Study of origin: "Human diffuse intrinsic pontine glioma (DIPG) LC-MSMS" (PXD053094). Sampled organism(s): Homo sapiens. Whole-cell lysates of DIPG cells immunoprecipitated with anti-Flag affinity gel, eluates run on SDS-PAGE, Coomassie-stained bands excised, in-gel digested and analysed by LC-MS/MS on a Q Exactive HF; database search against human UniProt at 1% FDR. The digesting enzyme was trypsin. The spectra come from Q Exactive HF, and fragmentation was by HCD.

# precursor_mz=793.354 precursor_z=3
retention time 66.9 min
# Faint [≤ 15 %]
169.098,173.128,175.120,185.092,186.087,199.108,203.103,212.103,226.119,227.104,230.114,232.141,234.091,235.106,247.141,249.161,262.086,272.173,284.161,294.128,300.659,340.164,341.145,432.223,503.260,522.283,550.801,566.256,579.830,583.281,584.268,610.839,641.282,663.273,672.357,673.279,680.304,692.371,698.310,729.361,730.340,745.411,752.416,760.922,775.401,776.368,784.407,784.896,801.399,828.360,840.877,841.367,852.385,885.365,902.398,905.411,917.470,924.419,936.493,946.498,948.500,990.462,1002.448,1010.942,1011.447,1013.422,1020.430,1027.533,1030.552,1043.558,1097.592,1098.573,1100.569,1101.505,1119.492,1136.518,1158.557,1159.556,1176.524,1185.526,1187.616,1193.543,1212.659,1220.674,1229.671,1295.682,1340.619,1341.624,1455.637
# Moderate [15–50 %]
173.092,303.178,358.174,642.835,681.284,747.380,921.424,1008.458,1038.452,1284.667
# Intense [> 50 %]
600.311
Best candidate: TAGQPEGGPGADFGQSC(+71.04)FPAEAGR (prob. 90%)
Mods: propionamide on C17 | Elemental formula: C100H148N30O36S | Explained intensity: 62% | Protein: Ubiquitin carboxyl-terminal hydrolase 10 (USP10, Q14694) | Position in protein: 238-261 | Organism: Homo sapiens | Residues the ladder does not order: T1-A2, P5-E6, P9-G10
Peak annotations: 175.12 [y1] | 232.14 [y2] | 303.18 [y3] | 432.22 [y4] | 503.26 [y5] | 600.31 [y6] | 300.66 [y6(2+)] | 747.38 [y7] | 921.42 [y8] | 1008.46 [y9] | 1136.52 [y10] | 1193.54 [y11] | 1340.62 [y12] | 1455.64 [y13] | 840.88 [y16(2+)] | 1010.94 [y20(2+)] | 173.09 [b2] | 230.11 [b3] | 358.17 [b4] | 584.27 [b6] | 641.28 [b7] | 698.31 [b8] | 852.39 [b10] | 1038.45 [b12] | 1185.53 [b13] | 583.28 [y6-NH3] | 729.36 [y7-H2O] | 1119.49 [y10-NH3] | 1176.52 [y11-NH3] | 212.10 [b3-H2O] | 340.16 [b4-H2O] | 341.15 [b4-NH3] | 566.26 [b6-H2O] | 680.30 [b8-H2O] | 681.28 [b8-NH3] | 905.41 [b11-H2O] | 1020.43 [b12-H2O] | 169.10 [PA internal] | 186.09 [GQ internal] | 199.11 [PE-CO internal] | 226.12 [QP internal] | 227.10 [PE internal] | 234.09 [SC(+71.04)-CO internal] | 262.09 [SC(+71.04) internal] | 1011.45 [y20(2+) iso1] | 1341.62 [y12 iso1]